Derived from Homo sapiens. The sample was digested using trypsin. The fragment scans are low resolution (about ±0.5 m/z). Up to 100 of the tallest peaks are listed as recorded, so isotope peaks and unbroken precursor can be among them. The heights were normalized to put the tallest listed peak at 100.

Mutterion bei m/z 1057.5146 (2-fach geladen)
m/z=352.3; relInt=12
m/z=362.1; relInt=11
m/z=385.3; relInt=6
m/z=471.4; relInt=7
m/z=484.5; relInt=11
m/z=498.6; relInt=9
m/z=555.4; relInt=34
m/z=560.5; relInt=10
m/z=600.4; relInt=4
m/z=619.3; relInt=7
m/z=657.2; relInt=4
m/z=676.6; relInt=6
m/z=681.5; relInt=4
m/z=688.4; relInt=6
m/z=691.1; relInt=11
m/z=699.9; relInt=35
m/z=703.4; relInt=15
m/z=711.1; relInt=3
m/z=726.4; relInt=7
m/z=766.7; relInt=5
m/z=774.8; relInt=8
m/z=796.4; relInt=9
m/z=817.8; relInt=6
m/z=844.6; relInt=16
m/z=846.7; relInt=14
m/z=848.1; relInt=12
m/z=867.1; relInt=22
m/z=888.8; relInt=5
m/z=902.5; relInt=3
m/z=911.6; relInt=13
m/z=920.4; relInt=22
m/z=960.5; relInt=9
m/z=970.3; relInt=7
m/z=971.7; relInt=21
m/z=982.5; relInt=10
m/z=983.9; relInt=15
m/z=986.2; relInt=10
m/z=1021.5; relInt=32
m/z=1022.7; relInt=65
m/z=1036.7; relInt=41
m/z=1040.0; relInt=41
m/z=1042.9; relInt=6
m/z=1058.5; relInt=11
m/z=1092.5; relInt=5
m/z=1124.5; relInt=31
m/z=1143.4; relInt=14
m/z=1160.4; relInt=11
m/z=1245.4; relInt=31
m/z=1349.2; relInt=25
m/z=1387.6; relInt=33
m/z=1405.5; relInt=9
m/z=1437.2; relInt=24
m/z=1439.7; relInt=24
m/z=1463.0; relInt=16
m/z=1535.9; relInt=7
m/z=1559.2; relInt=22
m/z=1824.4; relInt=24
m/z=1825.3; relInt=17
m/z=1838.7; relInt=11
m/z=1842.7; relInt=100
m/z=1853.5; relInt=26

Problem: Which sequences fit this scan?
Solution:
1. [Acetyl]-TFTMEGGPGGDPQLEGLIPR 85%

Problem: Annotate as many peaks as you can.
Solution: 385.3 = y3; 498.6 = y4; 555.4 = y5; 560.5 = y10-18^2; 681.5 = a6; 703.4 = y14^2; 796.4 = y16^2; 902.5 = b9-18; 920.4 = b9; 986.2 = y19^2; 1022.7 = y9; 1092.5 = b11; 1405.5 = y14; 1463.0 = y15; 1842.7 = b18

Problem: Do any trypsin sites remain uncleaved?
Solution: Zero.